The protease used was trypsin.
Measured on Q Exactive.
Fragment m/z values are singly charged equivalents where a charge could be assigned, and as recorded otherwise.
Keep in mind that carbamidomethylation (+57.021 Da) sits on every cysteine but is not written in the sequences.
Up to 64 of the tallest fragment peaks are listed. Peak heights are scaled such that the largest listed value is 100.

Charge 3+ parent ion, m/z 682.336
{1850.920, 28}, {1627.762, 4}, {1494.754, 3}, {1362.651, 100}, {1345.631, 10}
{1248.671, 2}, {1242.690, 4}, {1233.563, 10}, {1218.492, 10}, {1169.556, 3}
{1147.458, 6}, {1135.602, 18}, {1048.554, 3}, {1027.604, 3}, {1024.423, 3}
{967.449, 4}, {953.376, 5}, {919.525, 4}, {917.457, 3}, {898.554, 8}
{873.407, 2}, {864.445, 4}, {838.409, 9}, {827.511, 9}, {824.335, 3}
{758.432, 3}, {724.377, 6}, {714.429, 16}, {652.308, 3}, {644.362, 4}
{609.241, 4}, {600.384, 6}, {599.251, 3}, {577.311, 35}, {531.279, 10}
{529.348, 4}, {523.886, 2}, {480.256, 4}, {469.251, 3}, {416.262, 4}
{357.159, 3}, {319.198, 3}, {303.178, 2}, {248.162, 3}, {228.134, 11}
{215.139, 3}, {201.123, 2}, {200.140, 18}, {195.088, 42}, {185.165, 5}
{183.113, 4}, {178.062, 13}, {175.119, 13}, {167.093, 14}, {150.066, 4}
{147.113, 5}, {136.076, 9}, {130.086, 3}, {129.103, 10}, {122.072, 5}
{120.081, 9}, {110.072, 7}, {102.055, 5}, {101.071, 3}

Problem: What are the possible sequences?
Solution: GHPMQHDSQEALNALLQR [99%]

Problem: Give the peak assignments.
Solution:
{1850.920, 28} [y16], {1627.762, 4} [?], {1494.754, 3} [y13], {1362.651, 100} [?], {1345.631, 10} [?]
{1248.671, 2} [?], {1242.690, 4} [y11], {1233.563, 10} [?], {1218.492, 10} [b11], {1169.556, 3} [?]
{1147.458, 6} [b10], {1135.602, 18} [?], {1048.554, 3} [?], {1027.604, 3} [?], {1024.423, 3} [?]
{967.449, 4} [?], {953.376, 5} [?], {919.525, 4} [?], {917.457, 3} [y16-NH3 2+], {898.554, 8} [y8]
{873.407, 2} [?], {864.445, 4} [?], {838.409, 9} [?], {827.511, 9} [y7], {824.335, 3} [?]
{758.432, 3} [?], {724.377, 6} [?], {714.429, 16} [y6], {652.308, 3} [?], {644.362, 4} [?]
{609.241, 4} [?], {600.384, 6} [y5], {599.251, 3} [?], {577.311, 35} [?], {531.279, 10} [?]
{529.348, 4} [y4], {523.886, 2} [?], {480.256, 4} [?], {469.251, 3} [?], {416.262, 4} [y3]
{357.159, 3} [int(PMQ)], {319.198, 3} [?], {303.178, 2} [y2], {248.162, 3} [?], {228.134, 11} [?]
{215.139, 3} [?], {201.123, 2} [?], {200.140, 18} [?], {195.088, 42} [b2], {185.165, 5} [?]
{183.113, 4} [?], {178.062, 13} [?], {175.119, 13} [y1], {167.093, 14} [a2], {150.066, 4} [?]
{147.113, 5} [?], {136.076, 9} [?], {130.086, 3} [?], {129.103, 10} [?], {122.072, 5} [?]
{120.081, 9} [?], {110.072, 7} [immonium H], {102.055, 5} [immonium E], {101.071, 3} [immonium Q]

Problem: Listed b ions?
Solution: b2, b10 and b11.

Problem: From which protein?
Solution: Ubiquitin carboxyl-terminal hydrolase (Tb04.30O21.180, Q583H3), residues 184 to 201.

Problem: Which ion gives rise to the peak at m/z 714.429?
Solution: The m/z 714.429 peak is y6, meaning the last 6 residues (NALLQR), charge 1+.